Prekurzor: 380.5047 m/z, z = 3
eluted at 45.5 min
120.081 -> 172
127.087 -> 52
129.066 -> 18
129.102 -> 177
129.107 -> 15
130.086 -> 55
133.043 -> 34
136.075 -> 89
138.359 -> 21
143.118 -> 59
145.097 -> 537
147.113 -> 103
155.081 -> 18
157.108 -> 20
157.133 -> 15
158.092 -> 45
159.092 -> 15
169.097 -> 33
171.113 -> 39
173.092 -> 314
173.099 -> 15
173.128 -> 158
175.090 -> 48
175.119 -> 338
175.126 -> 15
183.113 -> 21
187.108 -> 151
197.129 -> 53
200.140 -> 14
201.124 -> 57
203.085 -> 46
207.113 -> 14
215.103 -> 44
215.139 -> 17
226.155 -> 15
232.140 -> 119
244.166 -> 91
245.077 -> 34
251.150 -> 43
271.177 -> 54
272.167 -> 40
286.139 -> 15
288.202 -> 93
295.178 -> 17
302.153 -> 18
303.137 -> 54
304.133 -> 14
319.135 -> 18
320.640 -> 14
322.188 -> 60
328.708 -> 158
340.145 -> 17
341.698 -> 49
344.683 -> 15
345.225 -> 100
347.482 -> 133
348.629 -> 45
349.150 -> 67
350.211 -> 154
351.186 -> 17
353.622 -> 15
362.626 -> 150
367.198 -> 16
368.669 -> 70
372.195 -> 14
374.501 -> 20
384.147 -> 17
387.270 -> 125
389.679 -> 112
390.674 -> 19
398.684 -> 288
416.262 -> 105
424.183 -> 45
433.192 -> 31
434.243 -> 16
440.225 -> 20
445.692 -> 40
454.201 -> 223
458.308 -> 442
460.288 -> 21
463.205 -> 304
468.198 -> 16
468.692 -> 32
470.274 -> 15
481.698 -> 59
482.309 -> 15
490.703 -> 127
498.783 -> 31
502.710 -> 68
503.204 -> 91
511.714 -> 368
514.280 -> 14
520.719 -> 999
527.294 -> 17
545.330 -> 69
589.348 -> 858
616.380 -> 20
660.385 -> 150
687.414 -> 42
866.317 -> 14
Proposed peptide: VDEVGGEALGR + a calcium ion in place of two protons (+37.947 Da) (site open) (very likely, 90%)
Neutral mass: 1138.492 Da
Peak assignments:
ion	m/z
y1-18	157.108
y1-17	158.092
y1	175.119
a2	187.108
b2	215.103
y2	232.140
int(EVG)	286.139
y6^2	320.640
y7-18^2	340.145
y3	345.225
y10^3	347.482
y7^2	349.150
parent-18^3	374.501
y8-18^2	389.679
y8^2	398.684
y4	416.262
y9-18^2	454.201
y9^2	463.205
y10-18^2	511.714
y10^2	520.719

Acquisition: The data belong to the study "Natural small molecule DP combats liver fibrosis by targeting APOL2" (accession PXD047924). The sample originates from Homo sapiens. Sample details: strain: LX-2; material: hepatic stellate cell lysate (in vitro labeling); comparison: 10 µM DP-PT probe versus 10 µM DP-PT probe plus 50 µM DP. Proteolysis: trypsin. Which instrument and fragmentation? Q Exactive and HCD.